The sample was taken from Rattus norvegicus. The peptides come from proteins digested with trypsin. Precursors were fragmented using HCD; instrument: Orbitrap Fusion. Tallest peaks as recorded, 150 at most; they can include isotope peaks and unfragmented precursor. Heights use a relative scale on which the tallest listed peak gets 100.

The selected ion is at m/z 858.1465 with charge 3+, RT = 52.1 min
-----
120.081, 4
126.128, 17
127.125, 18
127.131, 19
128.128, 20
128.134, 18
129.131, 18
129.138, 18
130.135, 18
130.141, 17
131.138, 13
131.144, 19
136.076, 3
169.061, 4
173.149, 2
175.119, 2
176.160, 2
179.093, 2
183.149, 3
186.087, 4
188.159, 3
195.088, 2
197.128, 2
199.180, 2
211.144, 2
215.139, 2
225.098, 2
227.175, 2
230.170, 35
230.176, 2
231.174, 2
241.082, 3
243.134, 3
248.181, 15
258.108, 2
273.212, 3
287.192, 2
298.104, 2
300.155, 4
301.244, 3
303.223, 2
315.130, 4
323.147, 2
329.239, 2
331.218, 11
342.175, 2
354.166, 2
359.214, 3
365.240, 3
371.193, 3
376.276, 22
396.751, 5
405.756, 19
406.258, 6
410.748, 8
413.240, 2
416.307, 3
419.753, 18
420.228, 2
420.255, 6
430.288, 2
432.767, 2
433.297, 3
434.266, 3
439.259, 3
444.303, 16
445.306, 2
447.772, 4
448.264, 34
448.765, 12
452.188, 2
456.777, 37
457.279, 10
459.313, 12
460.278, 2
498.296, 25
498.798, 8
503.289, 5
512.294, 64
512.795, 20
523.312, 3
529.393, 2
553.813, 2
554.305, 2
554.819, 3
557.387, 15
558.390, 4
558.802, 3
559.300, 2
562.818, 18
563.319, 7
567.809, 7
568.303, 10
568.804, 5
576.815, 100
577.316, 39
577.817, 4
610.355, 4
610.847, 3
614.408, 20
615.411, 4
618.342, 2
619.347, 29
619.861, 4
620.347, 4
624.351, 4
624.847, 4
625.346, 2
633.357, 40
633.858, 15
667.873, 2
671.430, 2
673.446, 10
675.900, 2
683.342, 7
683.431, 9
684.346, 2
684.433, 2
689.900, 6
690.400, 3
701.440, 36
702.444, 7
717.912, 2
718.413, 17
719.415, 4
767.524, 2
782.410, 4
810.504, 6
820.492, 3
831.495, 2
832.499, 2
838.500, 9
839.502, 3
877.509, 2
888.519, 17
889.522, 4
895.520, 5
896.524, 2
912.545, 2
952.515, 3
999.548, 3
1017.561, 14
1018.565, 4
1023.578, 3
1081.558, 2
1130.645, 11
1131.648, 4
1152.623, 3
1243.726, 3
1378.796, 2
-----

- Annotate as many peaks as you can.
  376.276 [y1], 523.312 [y2], 683.342 [y3], 342.175 [y3++], 782.410 [y4], 952.515 [y6], 1081.558 [y7], 331.218 [b1], 444.303 [b2], 557.387 [b3], 614.408 [b4], 701.440 [b5], 838.500 [b6], 419.753 [b6++], 895.520 [b7], 448.264 [b7++], 1023.578 [b8], 512.294 [b8++], 1152.623 [b9], 576.815 [b9++], 633.357 [b10++], 1378.796 [b11], 689.900 [b11++], 459.313 [y2-CH4SO], 619.347 [y3-CH4SO], 718.413 [y4-CH4SO], 831.495 [y5-CH4SO], 888.519 [y6-CH4SO], 1017.561 [y7-CH4SO], 1130.645 [y8-CH4SO], 1243.726 [y9-CH4SO], 683.431 [b5-H2O], 820.492 [b6-H2O], 410.748 [b6-H2O++], 877.509 [b7-H2O], 439.259 [b7-H2O++], 503.289 [b8-H2O++], 567.809 [b9-H2O++], 568.303 [b9-NH3++], 624.351 [b10-H2O++], 303.223 [a1], 416.307 [a2], 529.393 [a3], 673.446 [a5], 810.504 [a6], 186.087 [int(GQ)], 195.088 [int(HG)], 199.180 [int(LL-CO)], 215.139 [int(EL-CO)], 225.098 [int(SH)], 227.175 [int(LL)], 243.134 [int(EL)], 258.108 [int(QE)], 300.155 [int(IEG)], 315.130 [int(GQE)], 323.147 [int(HGQ)], 371.193 [int(QEL)], 413.240 [int(LIEG)], 452.188 [int(HGQE)], 230.170 [intact tag], 126.128 [reporter ion], 127.125 [reporter ion], 127.131 [reporter ion], 128.128 [reporter ion], 128.134 [reporter ion], 129.131 [reporter ion], 129.138 [reporter ion], 130.135 [reporter ion], 130.141 [reporter ion], 131.138 [reporter ion], 131.144 [reporter ion], 231.174 [intact tag 13C], 420.255 [b6++ 13C], 445.306 [b2 13C], 448.765 [b7++ 13C], 512.795 [b8++ 13C], 558.390 [b3 13C], 568.804 [b9-NH3++ 13C], 577.316 [b9++ 13C], 577.817 [b9++ 13C2], 615.411 [b4 13C], 620.347 [y3-CH4SO 13C], 624.847 [b10-H2O++ 13C], 625.346 [b10-H2O++ 13C2], 633.858 [b10++ 13C], 684.346 [y3 13C], 684.433 [b5-H2O 13C], 690.400 [b11++ 13C], 702.444 [b5 13C], 719.415 [y4-CH4SO 13C], 832.499 [y5-CH4SO 13C], 839.502 [b6 13C], 889.522 [y6-CH4SO 13C], 896.524 [b7 13C], 1018.565 [y7-CH4SO 13C], 1131.648 [y8-CH4SO 13C]

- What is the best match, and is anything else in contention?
  [TMT6plex]-TLLGSHGQELLIEGLVC[Carbamidomethyl]M[Oxidation]K[TMT6plex]
Estimated confidence: near certain, 99%

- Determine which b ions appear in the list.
  b1, b2, b3, b4, b5, b6, b7, b8, b9, b10 and b11.

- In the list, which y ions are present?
  y1, y2, y3, y4, y6 and y7.

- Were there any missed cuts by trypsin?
  There are none.

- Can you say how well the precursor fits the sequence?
  Calculated m/z 858.1463 implies an error of +0.3 ppm.